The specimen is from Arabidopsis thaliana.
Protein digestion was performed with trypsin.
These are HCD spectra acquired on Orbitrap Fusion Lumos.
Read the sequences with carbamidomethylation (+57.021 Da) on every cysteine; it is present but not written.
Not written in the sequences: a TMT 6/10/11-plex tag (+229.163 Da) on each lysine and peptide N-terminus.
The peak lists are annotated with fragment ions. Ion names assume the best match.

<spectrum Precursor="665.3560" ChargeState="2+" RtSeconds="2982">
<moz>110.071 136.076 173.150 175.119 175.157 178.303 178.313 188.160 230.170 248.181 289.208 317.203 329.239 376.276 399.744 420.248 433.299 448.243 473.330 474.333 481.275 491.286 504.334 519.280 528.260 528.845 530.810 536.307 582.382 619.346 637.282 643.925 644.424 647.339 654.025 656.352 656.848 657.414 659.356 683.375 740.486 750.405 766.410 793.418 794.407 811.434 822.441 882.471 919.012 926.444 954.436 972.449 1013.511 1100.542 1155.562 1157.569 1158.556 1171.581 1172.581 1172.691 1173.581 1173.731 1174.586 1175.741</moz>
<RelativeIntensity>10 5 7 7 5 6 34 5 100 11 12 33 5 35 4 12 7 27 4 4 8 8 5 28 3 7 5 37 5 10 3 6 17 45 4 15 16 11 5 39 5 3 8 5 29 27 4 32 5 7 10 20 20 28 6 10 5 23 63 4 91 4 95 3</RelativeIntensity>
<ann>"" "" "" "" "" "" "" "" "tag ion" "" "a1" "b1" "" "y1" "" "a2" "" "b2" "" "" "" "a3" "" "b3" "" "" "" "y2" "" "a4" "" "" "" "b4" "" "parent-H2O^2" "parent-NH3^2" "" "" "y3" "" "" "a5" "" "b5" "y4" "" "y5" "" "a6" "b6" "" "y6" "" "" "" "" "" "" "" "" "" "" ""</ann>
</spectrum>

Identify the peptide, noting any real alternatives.
SMAQFCK
Certainty: almost certain

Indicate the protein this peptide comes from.
Protein HOTHEAD (HTH, Q9S746), residues 515 to 521; the same sequence is also encoded elsewhere (other genes: 3).

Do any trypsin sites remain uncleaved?
It has none.

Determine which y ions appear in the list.
y1, y2, y3, y4, y5 and y6.